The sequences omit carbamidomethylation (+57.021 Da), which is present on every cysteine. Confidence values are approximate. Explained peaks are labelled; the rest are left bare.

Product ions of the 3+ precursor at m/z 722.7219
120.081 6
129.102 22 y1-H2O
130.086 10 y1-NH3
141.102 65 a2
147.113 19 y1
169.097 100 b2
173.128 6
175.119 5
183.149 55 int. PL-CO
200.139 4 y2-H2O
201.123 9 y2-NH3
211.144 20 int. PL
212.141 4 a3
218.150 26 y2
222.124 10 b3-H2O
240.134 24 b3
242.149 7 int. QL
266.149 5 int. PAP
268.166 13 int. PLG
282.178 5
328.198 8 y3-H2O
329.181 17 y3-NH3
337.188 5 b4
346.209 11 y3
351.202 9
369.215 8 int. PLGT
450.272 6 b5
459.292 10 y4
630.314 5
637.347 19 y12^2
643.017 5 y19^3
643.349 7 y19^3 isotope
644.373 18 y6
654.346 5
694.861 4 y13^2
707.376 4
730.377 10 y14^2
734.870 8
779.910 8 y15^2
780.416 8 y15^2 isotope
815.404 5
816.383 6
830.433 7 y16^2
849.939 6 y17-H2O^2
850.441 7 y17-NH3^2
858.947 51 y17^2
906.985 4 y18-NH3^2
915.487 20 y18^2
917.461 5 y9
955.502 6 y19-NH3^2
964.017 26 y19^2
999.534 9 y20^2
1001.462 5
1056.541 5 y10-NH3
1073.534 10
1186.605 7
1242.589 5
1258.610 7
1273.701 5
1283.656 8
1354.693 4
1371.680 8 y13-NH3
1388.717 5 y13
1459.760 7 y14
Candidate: APAPLGTVADSLRASDGQLQAK, very high
Modified residues: none; Intensity explained: 86%; Cleavages seen: 15 of 21; Observed mass: 2165.144 Da; Stretches of unproven order: A1-P2, S11-R13, A14-D16, G17-Q18

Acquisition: Fragmentation | HCD. The peptides are synthetic standards.